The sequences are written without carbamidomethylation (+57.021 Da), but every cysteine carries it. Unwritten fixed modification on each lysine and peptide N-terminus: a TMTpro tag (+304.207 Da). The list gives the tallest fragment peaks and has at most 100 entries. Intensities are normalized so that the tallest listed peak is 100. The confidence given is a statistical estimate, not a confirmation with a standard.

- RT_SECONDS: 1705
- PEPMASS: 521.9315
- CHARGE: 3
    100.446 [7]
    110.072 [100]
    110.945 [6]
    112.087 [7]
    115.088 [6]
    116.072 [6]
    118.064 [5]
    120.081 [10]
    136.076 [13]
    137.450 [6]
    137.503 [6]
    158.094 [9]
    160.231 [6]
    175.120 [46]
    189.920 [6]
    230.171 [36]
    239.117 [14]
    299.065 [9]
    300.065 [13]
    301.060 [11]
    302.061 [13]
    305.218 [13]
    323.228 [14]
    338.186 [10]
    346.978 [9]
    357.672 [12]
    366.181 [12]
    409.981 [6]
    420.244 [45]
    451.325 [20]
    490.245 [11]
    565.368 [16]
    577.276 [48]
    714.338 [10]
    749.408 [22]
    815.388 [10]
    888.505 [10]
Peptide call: DITDTHSWER [99%]
Precursor mass error: +4.9 ppm; Bonds covered: 6 of 9; Species: Mus musculus
Interpreted peaks: 110.072 imm H, 112.087 imm R-17, 158.094 y1-17, 175.120 y1, 239.117 TH internal, 305.218 whole tag, 357.672 y5(2+), 420.244 b1, 490.245 y3, 577.276 y4, 714.338 y5, 749.408 b4, 815.388 y6

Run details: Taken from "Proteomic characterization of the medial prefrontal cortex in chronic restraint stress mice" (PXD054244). Sampled organism(s): Mus musculus. Recorded for this sample: material: medial prefrontal cortex. Digestion was done with trypsin. Run on Orbitrap Fusion Lumos.